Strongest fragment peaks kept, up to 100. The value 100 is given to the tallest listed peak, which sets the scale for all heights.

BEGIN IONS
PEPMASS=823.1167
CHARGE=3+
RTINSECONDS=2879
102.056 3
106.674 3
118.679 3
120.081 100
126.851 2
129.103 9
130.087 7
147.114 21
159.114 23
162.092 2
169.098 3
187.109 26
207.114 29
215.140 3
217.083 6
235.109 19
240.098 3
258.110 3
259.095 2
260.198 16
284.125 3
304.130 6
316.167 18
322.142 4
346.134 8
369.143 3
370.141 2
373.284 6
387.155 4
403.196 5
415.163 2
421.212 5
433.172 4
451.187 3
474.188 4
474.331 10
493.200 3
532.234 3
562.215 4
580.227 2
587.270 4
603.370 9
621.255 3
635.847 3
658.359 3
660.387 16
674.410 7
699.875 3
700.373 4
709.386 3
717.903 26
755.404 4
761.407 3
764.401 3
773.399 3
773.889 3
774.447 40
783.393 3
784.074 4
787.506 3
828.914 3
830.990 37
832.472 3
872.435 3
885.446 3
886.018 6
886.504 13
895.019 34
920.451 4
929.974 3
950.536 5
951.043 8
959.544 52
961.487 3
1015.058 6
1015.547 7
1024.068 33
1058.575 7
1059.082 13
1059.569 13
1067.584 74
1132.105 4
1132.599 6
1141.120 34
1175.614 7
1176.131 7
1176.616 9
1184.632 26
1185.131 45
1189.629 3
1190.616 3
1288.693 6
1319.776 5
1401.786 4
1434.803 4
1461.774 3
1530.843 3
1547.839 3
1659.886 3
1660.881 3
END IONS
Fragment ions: y1 +K = 147.11; y2 +I = 260.20; y3 +L = 373.28; y4 +T = 474.33; y5 +E = 603.37; y6 +A = 674.41; y7 +L = 787.51; y11 = 1319.78; y11 2+ = 660.39; y12 +D = 1434.80; y12 2+ = 717.90; y13 2+ +L = 774.45; y14 2+ +L = 830.99; y15 2+ +Q = 895.02; y16 2+ +E = 959.54; y17 2+ +E = 1024.07; y18 2+ +S = 1067.58; y19 2+ +F = 1141.12; y20 2+ +S = 1184.63; b2 +VS = 187.11; b4 +FS = 421.21; b8 = 920.45; y1-H2O = 129.10; y1-NH3 = 130.09; y12-NH3 2+ = 709.39; y15-H2O 2+ = 886.02; y15-NH3 2+ = 886.50; y16-H2O 2+ = 950.54; y17-H2O 2+ = 1015.06; y17-NH3 2+ = 1015.55; y18-H2O 2+ = 1058.58; y19-H2O 2+ = 1132.11; y19-NH3 2+ = 1132.60; y20-H2O 2+ = 1175.61; y20-NH3 2+ = 1176.13; b2-H2O = 169.10; b3-H2O = 316.17; b4-H2O = 403.20; a2 = 159.11; internal SF-CO = 207.11; internal TL = 215.14; internal SE = 217.08; internal SF = 235.11; internal EQ-H2O = 240.10; internal EQ = 258.11; internal EE = 259.10; internal SFS-H2O = 304.13; internal SFS = 322.14; internal EEQ-H2O = 369.14; internal EEQ = 387.16; internal SFSE = 451.19; internal SEEQ = 474.19; internal FSEE = 493.20; imm. E = 102.06; imm. F = 120.08; y16-H2O 2+ M+1 = 951.04; y18-H2O 2+ M+1 = 1059.08; y20 2+ M+1 = 1185.13
Proposed sequence: VSFSEEQLLDNYRVLAETLIK
Probability correct: 99%
Modified residues: none; Monoisotopic mass: 2466.3006 Da; Precursor error: +11.2 ppm; Bonds covered: 17 of 20; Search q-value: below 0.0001; Protein's organism: Acididesulfobacillus acetoxydans; Neutral mass: 2466.328 Da; Residues whose order the peaks leave open: N11-V14

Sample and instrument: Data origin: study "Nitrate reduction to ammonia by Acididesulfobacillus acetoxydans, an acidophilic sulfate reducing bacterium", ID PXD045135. The sample was sourced from Acididesulfobacillus acetoxydans. The sample: strain: DSM 29876; material: cells; medium: anoxic basal medium with glycerol and yeast extract; time: mid-exponential phase; treatment: nitrate as electron acceptor (20 mM nitrate). Enzyme used for proteolysis: trypsin. These are HCD spectra acquired on Orbitrap Exploris 480.